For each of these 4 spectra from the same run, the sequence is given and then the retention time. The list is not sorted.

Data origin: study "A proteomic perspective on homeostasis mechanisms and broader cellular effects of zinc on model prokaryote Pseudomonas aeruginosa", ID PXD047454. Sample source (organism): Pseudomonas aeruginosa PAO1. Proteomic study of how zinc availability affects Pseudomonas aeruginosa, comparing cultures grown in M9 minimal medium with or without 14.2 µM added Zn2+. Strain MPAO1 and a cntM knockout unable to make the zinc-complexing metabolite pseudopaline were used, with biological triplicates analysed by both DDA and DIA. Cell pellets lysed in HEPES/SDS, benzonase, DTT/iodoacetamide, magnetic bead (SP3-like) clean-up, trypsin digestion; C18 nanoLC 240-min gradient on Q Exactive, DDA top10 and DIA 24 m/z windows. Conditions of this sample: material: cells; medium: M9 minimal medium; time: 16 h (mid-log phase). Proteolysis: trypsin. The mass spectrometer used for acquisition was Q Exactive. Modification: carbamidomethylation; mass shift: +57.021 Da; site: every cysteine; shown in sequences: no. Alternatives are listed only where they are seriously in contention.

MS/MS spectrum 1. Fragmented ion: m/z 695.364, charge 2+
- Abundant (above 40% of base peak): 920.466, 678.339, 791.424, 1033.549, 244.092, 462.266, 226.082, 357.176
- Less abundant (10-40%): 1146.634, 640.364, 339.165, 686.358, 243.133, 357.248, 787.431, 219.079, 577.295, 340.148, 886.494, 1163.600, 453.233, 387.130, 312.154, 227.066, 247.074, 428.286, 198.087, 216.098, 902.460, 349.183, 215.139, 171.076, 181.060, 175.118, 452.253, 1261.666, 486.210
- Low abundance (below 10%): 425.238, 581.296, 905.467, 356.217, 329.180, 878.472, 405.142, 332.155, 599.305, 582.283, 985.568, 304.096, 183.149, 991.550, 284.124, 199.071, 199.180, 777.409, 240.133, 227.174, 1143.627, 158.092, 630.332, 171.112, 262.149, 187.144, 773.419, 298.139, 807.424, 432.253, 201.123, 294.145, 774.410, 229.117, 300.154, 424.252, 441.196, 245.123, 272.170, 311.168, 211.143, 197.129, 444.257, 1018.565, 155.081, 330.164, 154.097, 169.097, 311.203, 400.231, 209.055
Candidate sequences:
- QDILEITDLSSR	secure, 99%
Peak identities: 158.092 (y1-NH3), 175.118 (y1), 187.144 (int(IT-CO)), 197.129 (int(IT-H2O)), 199.180 (int(IL-CO)), 201.123 (int(LS)), 215.139 (int(IT)), 216.098 (a2), 226.082 (b2-H2O), 227.066 (b2-NH3), 227.174 (int(IL)), 229.117 (int(DI)), 243.133 (int(LE)), 244.092 (b2), 245.123 (y2-NH3), 262.149 (y2), 312.154 (int(ITD-H2O)), 329.180 (a3), 330.164 (int(ITD)), 332.155 (y3-NH3), 339.165 (b3-H2O), 340.148 (b3-NH3), 349.183 (y3), 356.217 (int(ILE)), 357.176 (b3), 444.257 (y4-H2O), 452.253 (b4-H2O), 453.233 (b4-NH3), 462.266 (y4), 577.295 (y5), 581.296 (b5-H2O), 599.305 (b5), 678.339 (y6), 686.358 (p-H2O(2+)), 773.419 (y7-H2O), 791.424 (y7), 902.460 (y8-H2O), 920.466 (y8), 1033.549 (y9), 1146.634 (y10), 1261.666 (y11)
Retention time: 139.4 min

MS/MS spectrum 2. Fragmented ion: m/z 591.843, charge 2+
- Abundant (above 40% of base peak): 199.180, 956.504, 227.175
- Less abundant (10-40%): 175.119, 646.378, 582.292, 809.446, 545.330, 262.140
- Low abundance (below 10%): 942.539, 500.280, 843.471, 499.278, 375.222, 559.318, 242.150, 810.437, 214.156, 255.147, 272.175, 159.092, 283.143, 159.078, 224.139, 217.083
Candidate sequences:
- IIFYTGLIDK	secure, 99%
Peak identities: 159.078 (int(TG)), 199.180 (a2), 227.175 (b2), 262.140 (y2), 375.222 (y3), 545.330 (y5), 646.378 (y6), 809.446 (y7), 956.504 (y8)
Retention time: 147.9 min

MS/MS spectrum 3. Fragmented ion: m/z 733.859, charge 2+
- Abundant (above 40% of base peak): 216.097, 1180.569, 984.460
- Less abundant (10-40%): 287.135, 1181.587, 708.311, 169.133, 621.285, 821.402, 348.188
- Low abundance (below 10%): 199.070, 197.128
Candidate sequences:
- SQAPVYISGESGSGK	secure, 99%
Peak identities: 169.133 (int(PV-CO)), 197.128 (int(PV)), 199.070 (b2-NH3), 216.097 (b2), 287.135 (b3), 348.188 (y4), 621.285 (y7), 708.311 (y8), 821.402 (y9), 984.460 (y10), 1180.569 (y12)
Retention time: 55.2 min

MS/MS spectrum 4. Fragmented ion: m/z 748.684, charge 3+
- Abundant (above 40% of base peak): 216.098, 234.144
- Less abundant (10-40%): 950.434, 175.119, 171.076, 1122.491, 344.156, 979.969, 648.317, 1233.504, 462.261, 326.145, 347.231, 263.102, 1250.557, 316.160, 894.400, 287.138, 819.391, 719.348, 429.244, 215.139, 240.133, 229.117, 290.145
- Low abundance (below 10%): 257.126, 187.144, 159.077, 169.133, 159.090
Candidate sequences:
- SGAAGIDFFKQGDSGSAADDLSK	secure, 99%
Peak identities: 159.077 (int(SA)), 216.098 (b3), 229.117 (int(ID)), 234.144 (y2), 257.126 (int(GAAG)), 263.102 (int(DF)), 287.138 (b4), 316.160 (a5), 326.145 (b5-H2O), 344.156 (b5), 347.231 (y3), 462.261 (y4), 648.317 (y6), 719.348 (b8), 894.400 (y17(2+)), 950.434 (y10), 1122.491 (y12), 1233.504 (y13-NH3), 1250.557 (y13)
Retention time: 123.9 min